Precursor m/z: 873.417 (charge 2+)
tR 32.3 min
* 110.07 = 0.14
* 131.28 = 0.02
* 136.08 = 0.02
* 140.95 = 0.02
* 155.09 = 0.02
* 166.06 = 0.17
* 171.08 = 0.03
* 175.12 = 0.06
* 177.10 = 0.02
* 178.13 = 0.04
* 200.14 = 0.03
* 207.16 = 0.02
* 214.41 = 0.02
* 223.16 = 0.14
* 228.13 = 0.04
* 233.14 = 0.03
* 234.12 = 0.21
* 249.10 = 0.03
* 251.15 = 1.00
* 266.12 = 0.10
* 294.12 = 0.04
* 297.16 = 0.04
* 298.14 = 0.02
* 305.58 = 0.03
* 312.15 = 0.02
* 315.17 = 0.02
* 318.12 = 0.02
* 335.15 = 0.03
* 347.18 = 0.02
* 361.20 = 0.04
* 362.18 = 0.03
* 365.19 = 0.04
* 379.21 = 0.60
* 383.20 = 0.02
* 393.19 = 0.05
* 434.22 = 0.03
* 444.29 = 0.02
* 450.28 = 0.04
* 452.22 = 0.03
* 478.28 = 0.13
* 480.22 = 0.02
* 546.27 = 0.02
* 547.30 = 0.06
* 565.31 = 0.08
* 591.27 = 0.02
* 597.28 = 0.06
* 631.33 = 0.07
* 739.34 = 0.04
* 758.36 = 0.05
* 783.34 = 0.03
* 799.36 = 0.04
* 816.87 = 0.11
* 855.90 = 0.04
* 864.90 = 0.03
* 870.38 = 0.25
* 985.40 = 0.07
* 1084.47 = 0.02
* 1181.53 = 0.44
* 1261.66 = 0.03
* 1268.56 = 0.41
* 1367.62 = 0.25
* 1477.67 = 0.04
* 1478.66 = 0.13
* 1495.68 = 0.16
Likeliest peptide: LHQVSPVDSGEYVC[+57.0215]R
Conf.: 99%
PTMs: carbamidomethylation on C14; Theoretical neutral mass: 1744.8203 Da; Matched intensity: 82%; Bonds covered: 13 of 14; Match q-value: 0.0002; Source protein: Basement membrane-specific heparan sulfate proteoglycan core protein (Hspg2, E9PZ16)
Peak annotations:
- 175.12: y1+
- 335.15: y2+
- 434.22: y3+
- 597.28: y4+
- 783.34: y6+
- 870.38: y7+
- 985.40: y8+
- 1084.47: y9+
- 1181.53: y10+
- 591.27: y10++
- 1268.56: y11+
- 1367.62: y12+
- 1495.68: y13+
- 816.87: y14++
- 251.15: b2+
- 379.21: b3+
- 478.28: b4+
- 565.31: b5+
- 318.12: y2-NH3+
- 1477.67: y13-H2O+
- 1478.66: y13-NH3+
- 739.34: y13-H2O++
- 233.14: b2-H2O+
- 361.20: b3-H2O+
- 362.18: b3-NH3+
- 547.30: b5-H2O+
- 223.16: a2+
- 450.28: a4+
- 864.90: precursor-NH3++
- 200.14: internal-QV-CO
- 228.13: internal-QV
- 266.12: internal-HQ
- 297.16: internal-QVS-H2O
- 312.15: internal-PVD
- 315.17: internal-QVS
- 365.19: internal-HQV
- 452.22: internal-HQVS
- 110.07: imm(H)
- 136.08: imm(Y)

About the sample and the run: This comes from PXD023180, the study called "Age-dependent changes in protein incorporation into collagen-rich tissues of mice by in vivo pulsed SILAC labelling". Source organism: Mus musculus. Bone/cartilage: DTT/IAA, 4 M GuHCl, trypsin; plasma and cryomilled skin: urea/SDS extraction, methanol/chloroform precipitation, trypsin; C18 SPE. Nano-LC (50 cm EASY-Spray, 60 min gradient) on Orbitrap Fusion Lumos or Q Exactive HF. Conditions of this sample: treatment: pulsed SILAC heavy lysine diet. Digested with trypsin. Fragmented by HCD.